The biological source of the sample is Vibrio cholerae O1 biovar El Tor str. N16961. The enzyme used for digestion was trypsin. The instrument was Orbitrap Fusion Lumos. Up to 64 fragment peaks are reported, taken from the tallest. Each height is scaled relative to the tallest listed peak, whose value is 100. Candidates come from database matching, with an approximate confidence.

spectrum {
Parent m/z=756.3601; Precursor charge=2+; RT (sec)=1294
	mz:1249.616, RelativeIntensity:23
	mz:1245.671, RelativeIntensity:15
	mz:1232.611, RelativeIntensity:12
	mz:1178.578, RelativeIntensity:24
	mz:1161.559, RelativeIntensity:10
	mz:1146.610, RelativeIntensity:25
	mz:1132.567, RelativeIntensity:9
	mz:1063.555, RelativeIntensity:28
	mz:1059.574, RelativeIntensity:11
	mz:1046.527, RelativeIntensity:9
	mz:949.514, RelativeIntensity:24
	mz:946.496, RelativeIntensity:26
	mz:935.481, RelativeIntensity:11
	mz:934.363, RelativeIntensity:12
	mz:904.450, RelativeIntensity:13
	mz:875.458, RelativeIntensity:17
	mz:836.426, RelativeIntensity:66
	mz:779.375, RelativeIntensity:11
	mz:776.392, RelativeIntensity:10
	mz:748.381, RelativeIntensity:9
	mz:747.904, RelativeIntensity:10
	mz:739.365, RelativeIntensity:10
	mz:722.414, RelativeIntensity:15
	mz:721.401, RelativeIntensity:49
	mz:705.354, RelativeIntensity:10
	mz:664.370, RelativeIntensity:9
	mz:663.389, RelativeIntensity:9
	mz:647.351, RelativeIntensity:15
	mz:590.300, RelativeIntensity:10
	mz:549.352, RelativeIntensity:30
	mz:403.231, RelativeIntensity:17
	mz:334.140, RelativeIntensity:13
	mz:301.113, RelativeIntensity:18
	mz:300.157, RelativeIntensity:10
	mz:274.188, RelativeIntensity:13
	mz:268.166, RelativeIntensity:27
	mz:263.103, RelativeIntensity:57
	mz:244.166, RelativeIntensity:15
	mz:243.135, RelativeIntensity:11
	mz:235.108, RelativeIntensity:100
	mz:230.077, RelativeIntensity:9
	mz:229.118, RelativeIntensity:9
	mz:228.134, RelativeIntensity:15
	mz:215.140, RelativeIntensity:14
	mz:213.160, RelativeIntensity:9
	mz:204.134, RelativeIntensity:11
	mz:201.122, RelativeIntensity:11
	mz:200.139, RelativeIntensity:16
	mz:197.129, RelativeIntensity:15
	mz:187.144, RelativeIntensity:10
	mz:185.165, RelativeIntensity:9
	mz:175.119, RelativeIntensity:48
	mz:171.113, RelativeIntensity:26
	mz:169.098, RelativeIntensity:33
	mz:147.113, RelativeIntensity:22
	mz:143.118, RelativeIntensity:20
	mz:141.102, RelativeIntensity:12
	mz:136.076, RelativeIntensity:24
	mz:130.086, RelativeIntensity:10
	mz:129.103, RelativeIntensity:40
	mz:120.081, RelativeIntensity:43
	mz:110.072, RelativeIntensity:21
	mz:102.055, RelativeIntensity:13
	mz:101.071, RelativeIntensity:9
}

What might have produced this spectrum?
  DFADNLDGDFKVR (confidence 99%)

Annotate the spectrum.
120.081 [imm(F)] | 175.119 [y1+] | 200.139 [int. NL-CO] | 201.122 [int. LD-CO] | 228.134 [int. NL] | 229.118 [int. LD] | 230.077 [int. DN] | 235.108 [a2+] | 263.103 [b2+] | 274.188 [y2+] | 301.113 [int. ADN] | 334.140 [b3+] | 549.352 [y4+] | 647.351 [y5-NH3+] | 721.401 [y6+] | 836.426 [y7+] | 949.514 [y8+] | 1046.527 [y9-NH3+] | 1063.555 [y9+] | 1161.559 [y10-NH3+] | 1178.578 [y10+] | 1249.616 [y11+]